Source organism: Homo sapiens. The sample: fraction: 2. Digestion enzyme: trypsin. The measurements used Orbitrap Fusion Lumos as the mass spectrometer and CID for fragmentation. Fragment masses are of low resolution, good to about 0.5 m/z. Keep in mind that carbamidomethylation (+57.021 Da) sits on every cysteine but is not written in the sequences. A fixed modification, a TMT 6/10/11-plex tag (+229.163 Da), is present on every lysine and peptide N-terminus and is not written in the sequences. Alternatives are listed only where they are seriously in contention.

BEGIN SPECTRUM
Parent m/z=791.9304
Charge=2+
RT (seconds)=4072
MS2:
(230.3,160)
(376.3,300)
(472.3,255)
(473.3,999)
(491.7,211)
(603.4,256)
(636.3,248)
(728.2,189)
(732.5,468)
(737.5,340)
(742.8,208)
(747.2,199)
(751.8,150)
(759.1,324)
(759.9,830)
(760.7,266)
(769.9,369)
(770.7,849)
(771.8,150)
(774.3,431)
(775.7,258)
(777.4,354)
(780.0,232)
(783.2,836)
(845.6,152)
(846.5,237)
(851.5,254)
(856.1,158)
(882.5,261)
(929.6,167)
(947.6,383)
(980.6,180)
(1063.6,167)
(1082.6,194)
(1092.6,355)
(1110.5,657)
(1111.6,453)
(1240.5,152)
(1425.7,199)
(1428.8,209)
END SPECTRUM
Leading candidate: LEMENTYPK
Confidence: 99%
Calculated mass: 1581.8478 Da
Precursor error: -1.0 ppm
Backbone bonds with an ion: 8 of 8
From protein: Very large A-kinase anchor protein (CRYBG3, Q68DQ2)
Residues: 1736-1744
Organism: Homo sapiens
Order taken from the database: none
Identified fragments: 376.3: y_1, 472.3: b_2, 473.3: y_2, 603.4: b_3, 636.3: y_3, 732.5: b_4, 737.5: y_4, 783.2: p-18^2+, 846.5: b_5, 851.5: y_5, 929.6: b_6-18, 947.6: b_6, 980.6: y_6, 1082.6: a_7, 1092.6: b_7-18, 1110.5: b_7, 1111.6: y_7, 1240.5: y_8